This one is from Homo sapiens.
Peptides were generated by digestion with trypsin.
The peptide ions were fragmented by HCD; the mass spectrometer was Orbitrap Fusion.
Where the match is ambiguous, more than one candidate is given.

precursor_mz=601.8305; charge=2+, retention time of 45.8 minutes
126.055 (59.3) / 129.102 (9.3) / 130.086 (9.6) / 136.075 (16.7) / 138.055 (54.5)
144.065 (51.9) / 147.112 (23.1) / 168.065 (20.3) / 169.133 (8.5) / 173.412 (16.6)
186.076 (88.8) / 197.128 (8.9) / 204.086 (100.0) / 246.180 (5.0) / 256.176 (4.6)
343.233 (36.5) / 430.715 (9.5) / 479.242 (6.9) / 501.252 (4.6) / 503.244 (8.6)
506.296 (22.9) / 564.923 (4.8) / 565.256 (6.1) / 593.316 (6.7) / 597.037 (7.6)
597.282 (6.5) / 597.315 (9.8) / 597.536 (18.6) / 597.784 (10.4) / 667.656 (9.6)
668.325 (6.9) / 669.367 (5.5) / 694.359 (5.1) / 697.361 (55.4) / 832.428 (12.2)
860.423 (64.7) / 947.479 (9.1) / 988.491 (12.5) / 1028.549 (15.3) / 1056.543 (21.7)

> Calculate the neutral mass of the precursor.
With 1.00728 as the proton mass, (m/z − 1.00728) × 2 = 1201.646 Da.

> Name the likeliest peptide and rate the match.
RVPGASEYPVK - confident

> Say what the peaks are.
129.102 y1-H2O; 130.086 y1-NH3; 136.075 imm. Y; 147.112 y1; 246.180 y2; 256.176 b2; 343.233 y3; 430.715 b8++; 479.242 b9++; 506.296 y4; 593.316 precursor-NH3++; 669.367 a7; 697.361 b7; 832.428 a8; 860.423 b8; 947.479 y9; 1028.549 a10; 1056.543 b10

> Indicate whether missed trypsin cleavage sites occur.
The missed-cleavage count is 1, with no cut after R1.

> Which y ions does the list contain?
y1, y2, y3, y4 and y9.